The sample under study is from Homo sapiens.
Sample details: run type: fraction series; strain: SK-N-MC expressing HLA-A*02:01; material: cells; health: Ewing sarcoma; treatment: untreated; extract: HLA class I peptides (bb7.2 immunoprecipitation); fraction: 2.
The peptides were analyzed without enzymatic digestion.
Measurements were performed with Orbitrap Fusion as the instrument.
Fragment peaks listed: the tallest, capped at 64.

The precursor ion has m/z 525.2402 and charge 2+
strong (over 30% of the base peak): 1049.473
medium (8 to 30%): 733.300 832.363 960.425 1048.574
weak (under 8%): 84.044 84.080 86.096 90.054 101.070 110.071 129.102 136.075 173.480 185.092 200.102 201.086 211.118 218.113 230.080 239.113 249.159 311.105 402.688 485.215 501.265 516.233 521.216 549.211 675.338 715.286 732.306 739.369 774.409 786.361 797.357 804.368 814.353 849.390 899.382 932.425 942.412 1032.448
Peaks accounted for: y1 +A (90.054), y2 +Q (218.113), y5 +PSV (501.265), y7 +TH (739.369), b2 +YM[+15.9949] (311.105), b4 +TH (549.211), b6 +PS (733.300), b7 +V (832.363), b8 +Q (960.425), y2-H2O (200.102), y2-NH3 (201.086), b4-CH4SO (485.215), b6-H2O (715.286), b7-H2O (814.353), b8-H2O (942.412), a4 (521.216), a7 (804.368), a8 (932.425), precursor-H2O++ (516.233), precursor (1049.473), imm. Q-NH3 (84.044), imm. Q (101.070), imm. H (110.071), imm. Y (136.075)
Interpretation: YM[+15.9949]THPSVQA (secure, 99%)
Mods: oxidation on M2
Molecular formula: C45H68N12O15S
Species: Homo sapiens
Neutral mass: 1048.466 Da